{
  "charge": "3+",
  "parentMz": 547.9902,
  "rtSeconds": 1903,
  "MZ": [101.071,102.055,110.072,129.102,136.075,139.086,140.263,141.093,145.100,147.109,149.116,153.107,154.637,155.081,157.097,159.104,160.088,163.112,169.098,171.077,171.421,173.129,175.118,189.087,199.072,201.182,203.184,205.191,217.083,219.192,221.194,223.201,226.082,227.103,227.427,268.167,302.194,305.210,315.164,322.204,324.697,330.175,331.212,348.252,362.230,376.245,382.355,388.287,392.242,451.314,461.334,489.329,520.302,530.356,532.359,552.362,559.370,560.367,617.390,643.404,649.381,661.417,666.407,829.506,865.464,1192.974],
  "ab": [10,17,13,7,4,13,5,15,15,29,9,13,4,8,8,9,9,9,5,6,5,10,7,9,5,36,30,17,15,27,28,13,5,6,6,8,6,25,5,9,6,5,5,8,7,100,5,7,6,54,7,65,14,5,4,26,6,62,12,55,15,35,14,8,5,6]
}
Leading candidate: (+304.21)-AIATVSENTK(+304.21) [99%]
Mods: an iTRAQ 8-plex tag on the N-terminus and an iTRAQ 8-plex tag on K10 | Monoisotopic mass: 1640.9559 Da | Explained intensity: 50% | Bonds covered: 7 of 9 | Order not shown by the fragments: V5-E7
Explained peaks:
102.055,Imm-E
268.167,y2-NH3++
305.210,intact tag
324.697,y3-H2O++
348.252,a1+
376.245,b1+
451.314,y1+
461.334,a2+
489.329,b2+
552.362,y2+
560.367,b3+
643.404,b4-H2O+
649.381,y3-NH3+
661.417,b4+
666.407,y3+
829.506,b6-H2O+
865.464,y5-NH3+

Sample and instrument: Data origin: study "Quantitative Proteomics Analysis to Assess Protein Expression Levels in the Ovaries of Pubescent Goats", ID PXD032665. Biological source: Capra hircus. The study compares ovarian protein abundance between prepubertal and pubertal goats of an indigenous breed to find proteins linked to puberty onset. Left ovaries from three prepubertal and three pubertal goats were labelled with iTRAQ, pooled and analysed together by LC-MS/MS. Recorded for this sample: strain: Anhui white goat; material: ovary; itraq mix: prepubertal and pubertal ovaries. The enzyme used for digestion was trypsin. The instrument was Q Exactive HF.